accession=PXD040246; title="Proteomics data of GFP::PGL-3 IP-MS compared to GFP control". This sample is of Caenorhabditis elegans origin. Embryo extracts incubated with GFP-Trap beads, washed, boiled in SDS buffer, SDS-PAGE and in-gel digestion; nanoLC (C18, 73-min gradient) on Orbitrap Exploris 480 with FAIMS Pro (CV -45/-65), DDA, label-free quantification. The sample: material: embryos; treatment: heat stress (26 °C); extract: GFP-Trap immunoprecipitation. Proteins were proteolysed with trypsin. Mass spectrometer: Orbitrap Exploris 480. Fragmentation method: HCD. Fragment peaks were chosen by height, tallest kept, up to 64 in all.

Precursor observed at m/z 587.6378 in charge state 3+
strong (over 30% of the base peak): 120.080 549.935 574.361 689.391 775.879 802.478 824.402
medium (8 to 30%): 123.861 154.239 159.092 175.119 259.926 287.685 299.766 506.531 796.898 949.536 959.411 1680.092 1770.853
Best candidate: IPGWNDEFLDSALKR 0.99
Chemical formula: C80H121N21O24 | Calculated mass: 1759.8893 Da | Explained intensity: 79% | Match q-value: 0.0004 | From protein: TOG domain-containing protein (gcn-1, B3CJ34) | Residues: 912-926 | Protein's organism: Caenorhabditis elegans | Measured neutral mass: 1759.892 Da | Residues whose order the peaks leave open: G3-E7, S11-K14
Peaks accounted for:
  120.080 imm. F
  159.092 imm. W
  175.119 y_1
  287.685 y_5 2+
  549.935 y_14 3+
  574.361 y_5
  689.391 y_6
  775.879 y_13 2+
  802.478 y_7
  824.402 y_14 2+
  949.536 y_8
  959.411 b_8